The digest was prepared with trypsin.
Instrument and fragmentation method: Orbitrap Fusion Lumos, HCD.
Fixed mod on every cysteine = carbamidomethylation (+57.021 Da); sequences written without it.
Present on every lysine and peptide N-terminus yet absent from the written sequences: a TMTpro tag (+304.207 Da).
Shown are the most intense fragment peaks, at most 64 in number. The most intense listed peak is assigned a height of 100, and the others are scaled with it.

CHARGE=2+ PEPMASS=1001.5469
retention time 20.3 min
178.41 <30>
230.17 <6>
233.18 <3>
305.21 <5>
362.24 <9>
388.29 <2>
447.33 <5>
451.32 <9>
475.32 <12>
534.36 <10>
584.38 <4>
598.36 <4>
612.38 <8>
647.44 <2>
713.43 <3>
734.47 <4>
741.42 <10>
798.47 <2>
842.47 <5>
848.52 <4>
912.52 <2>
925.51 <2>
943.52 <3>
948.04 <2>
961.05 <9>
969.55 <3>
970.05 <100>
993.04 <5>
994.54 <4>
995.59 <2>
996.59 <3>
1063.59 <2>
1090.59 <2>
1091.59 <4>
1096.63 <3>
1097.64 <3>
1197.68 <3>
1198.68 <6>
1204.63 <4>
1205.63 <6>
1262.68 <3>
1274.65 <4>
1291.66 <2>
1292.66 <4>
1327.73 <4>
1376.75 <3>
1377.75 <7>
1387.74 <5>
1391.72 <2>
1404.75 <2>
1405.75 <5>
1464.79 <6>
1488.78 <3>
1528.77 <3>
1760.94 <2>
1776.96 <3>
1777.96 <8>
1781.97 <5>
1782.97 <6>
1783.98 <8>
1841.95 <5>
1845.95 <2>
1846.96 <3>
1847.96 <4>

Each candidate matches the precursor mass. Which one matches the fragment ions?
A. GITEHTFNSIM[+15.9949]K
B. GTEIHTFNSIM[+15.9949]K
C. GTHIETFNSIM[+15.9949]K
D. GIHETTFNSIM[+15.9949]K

D, that is, GIHETTFNSIM[+15.9949]K. Matched b and y ion counts: 12 for A, 11 for B, 12 for C and 14 for D.

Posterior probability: 99%
Peaks accounted for: 305.21 [cleaved tag]; 362.24 [b(1)]; 447.33 [a(2)]; 451.32 [y(1)]; 475.32 [b(2)]; 534.36 [y(2)-CH4SO]; 584.38 [a(3)]; 598.36 [y(2)]; 612.38 [b(3)]; 647.44 [y(3)-CH4SO]; 713.43 [a(4)]; 734.47 [y(4)-CH4SO]; 741.42 [b(4)]; 798.47 [y(4)]; 842.47 [b(5)]; 848.52 [y(5)-CH4SO]; 912.52 [y(5)]; 925.51 [b(6)-H2O]; 943.52 [b(6)]; 969.55 [prec-CH4SO++]; 993.04 [prec-NH3++]; 995.59 [y(6)-CH4SO]; 996.59 [y(6)-CH4SO isotope]; 1090.59 [b(7)]; 1096.63 [y(7)-CH4SO]; 1097.64 [y(7)-CH4SO isotope]; 1197.68 [y(8)-CH4SO]; 1204.63 [b(8)]; 1291.66 [b(9)]; 1376.75 [a(10)]; 1404.75 [b(10)]